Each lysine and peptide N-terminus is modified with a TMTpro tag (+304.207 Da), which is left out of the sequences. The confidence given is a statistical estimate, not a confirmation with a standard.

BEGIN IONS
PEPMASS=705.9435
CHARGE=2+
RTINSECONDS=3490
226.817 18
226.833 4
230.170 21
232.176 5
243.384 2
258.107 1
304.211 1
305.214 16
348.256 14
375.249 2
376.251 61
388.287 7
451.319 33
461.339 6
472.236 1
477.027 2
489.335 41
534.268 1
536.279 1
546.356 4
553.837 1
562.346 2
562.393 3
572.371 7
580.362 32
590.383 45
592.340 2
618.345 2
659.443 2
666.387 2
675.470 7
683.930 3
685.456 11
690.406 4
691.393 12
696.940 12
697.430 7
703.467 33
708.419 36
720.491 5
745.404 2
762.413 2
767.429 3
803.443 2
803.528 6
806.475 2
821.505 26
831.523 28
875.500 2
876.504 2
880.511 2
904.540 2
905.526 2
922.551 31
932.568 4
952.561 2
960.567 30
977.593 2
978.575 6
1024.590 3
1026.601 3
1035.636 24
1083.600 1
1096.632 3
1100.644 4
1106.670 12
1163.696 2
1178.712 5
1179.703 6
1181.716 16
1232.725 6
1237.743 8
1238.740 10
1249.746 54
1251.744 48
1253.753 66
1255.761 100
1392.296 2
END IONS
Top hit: ALTLQEK
Certainty: 99%
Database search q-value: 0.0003
Residues whose order the peaks leave open: none
Assigned peaks: 376.251 [b1]; 590.383 [b3]; 489.335 [b2]; 708.419 [y3]; 451.319 [y1]; 703.467 [b4]; 580.362 [y2]; 922.551 [y5]; 960.567 [b6]; 831.523 [b5]; 821.505 [y4]; 1035.636 [y6]; 305.214 [tag ion]; 348.256 [a1]; 696.940 [precursor-H2O²⁺]; 691.393 [y3-NH3]; 685.456 [b4-H2O]; 675.470 [a4]; 697.430 [precursor-NH3²⁺]; 572.371 [b3-H2O]; 803.528 [a5]; 461.339 [a2]; 932.568 [a6]; 690.406 [y3-H2O]; 562.393 [a3]; 562.346 [y2-H2O]; 904.540 [y5-H2O]; 905.526 [y5-NH3]; 258.107 [QE internal]; 472.236 [TLQE internal]

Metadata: Proteolytic enzyme: trypsin. Acquisition was done on Orbitrap Fusion Lumos.